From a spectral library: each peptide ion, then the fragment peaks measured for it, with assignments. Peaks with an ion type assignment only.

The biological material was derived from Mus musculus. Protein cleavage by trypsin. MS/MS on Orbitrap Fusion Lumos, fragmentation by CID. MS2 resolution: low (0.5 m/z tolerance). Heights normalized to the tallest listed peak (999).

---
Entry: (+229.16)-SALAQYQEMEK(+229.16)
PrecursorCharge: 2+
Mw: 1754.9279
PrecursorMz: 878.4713
data:
  - mz: 317.23
    intensity: 42
    label: "b1"
  - mz: 376.32
    intensity: 91
    label: "y1"
  - mz: 388.30
    intensity: 86
    label: "b2"
  - mz: 501.36
    intensity: 119
    label: "b3"
  - mz: 505.41
    intensity: 41
    label: "y2"
  - mz: 572.42
    intensity: 74
    label: "b4"
  - mz: 636.48
    intensity: 89
    label: "y3"
  - mz: 700.50
    intensity: 145
    label: "b5"
  - mz: 765.49
    intensity: 73
    label: "y4"
  - mz: 846.60
    intensity: 999
    label: "b6-17"
  - mz: 863.46
    intensity: 87
    label: "b6"
  - mz: 864.47
    intensity: 51
    label: "b6 iso1"
  - mz: 869.62
    intensity: 190
    label: "parent-18^2"
  - mz: 893.63
    intensity: 64
    label: "y5"
  - mz: 991.60
    intensity: 73
    label: "b7"
  - mz: 1056.63
    intensity: 184
    label: "y6"
  - mz: 1120.62
    intensity: 107
    label: "b8"
  - mz: 1167.62
    intensity: 45
    label: "y7-17"
  - mz: 1184.64
    intensity: 99
    label: "y7"
  - mz: 1251.71
    intensity: 49
    label: "b9"
  - mz: 1255.65
    intensity: 182
    label: "y8"
  - mz: 1368.77
    intensity: 79
    label: "y9"
  - mz: 1380.67
    intensity: 112
    label: "b10"
  - mz: 1439.84
    intensity: 50
    label: "y10"
Posterior probability: 99%

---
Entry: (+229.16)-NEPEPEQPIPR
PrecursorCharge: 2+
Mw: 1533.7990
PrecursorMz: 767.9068
data:
  - mz: 344.21
    intensity: 175
    label: "b1"
  - mz: 445.22
    intensity: 220
    label: "a2"
  - mz: 473.26
    intensity: 551
    label: "b2"
  - mz: 482.33
    intensity: 84
    label: "y4"
  - mz: 610.40
    intensity: 368
    label: "y5"
  - mz: 611.32
    intensity: 76
    label: "y5 iso1"
  - mz: 671.46
    intensity: 97
    label: "a4"
  - mz: 681.30
    intensity: 83
    label: "b4-18"
  - mz: 699.42
    intensity: 470
    label: "b4"
  - mz: 700.49
    intensity: 108
    label: "b4 iso1"
  - mz: 759.08
    intensity: 204
    label: "parent-18^2"
  - mz: 836.52
    intensity: 552
    label: "y7"
  - mz: 837.55
    intensity: 132
    label: "y7 iso1"
  - mz: 925.52
    intensity: 445
    label: "b6"
  - mz: 1036.63
    intensity: 72
    label: "b7-17"
  - mz: 1053.55
    intensity: 213
    label: "b7"
  - mz: 1054.57
    intensity: 71
    label: "b7 iso1"
  - mz: 1062.64
    intensity: 999
    label: "y9"
  - mz: 1063.64
    intensity: 205
    label: "y9 iso1"
  - mz: 1191.69
    intensity: 85
    label: "y10"
  - mz: 1263.70
    intensity: 177
    label: "b9"
Posterior probability: 99%

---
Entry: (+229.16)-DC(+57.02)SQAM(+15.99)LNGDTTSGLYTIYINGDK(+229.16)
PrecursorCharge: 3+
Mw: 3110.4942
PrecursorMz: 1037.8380
data:
  - mz: 376.30
    intensity: 147
    label: "y1"
  - mz: 548.40
    intensity: 165
    label: "y3"
  - mz: 662.45
    intensity: 381
    label: "y4"
  - mz: 761.54
    intensity: 131
    label: "b12-18^2"
  - mz: 770.55
    intensity: 110
    label: "b12^2"
  - mz: 775.55
    intensity: 272
    label: "y5"
  - mz: 833.59
    intensity: 175
    label: "b14-18^2"
  - mz: 899.12
    intensity: 278
    label: "b15^2"
  - mz: 921.57
    intensity: 123
    label: "y6-17"
  - mz: 938.59
    intensity: 923
    label: "y6"
  - mz: 939.60
    intensity: 225
    label: "y6 iso1"
  - mz: 971.67
    intensity: 173
    label: "b16-18^2"
  - mz: 980.42
    intensity: 214
    label: "b16^2"
  - mz: 1022.12
    intensity: 170
    label: "b17-18^2 or y17-18^2"
  - mz: 1051.65
    intensity: 242
    label: "y7"
  - mz: 1078.65
    intensity: 999
    label: "b18-18^2 or y18-18^2"
  - mz: 1087.82
    intensity: 148
    label: "y18^2 or b18^2"
  - mz: 1152.72
    intensity: 213
    label: "y8"
  - mz: 1165.62
    intensity: 161
    label: "b8"
  - mz: 1169.30
    intensity: 420
    label: "b19^2"
  - mz: 1225.87
    intensity: 400
    label: "b20^2"
  - mz: 1311.37
    intensity: 230
    label: "b22^2"
  - mz: 1315.79
    intensity: 153
    label: "y9"
  - mz: 1337.66
    intensity: 94
    label: "b10"
  - mz: 1438.71
    intensity: 83
    label: "b11"
  - mz: 1539.78
    intensity: 96
    label: "b12"
  - mz: 1796.88
    intensity: 82
    label: "b15"
Posterior probability: 99%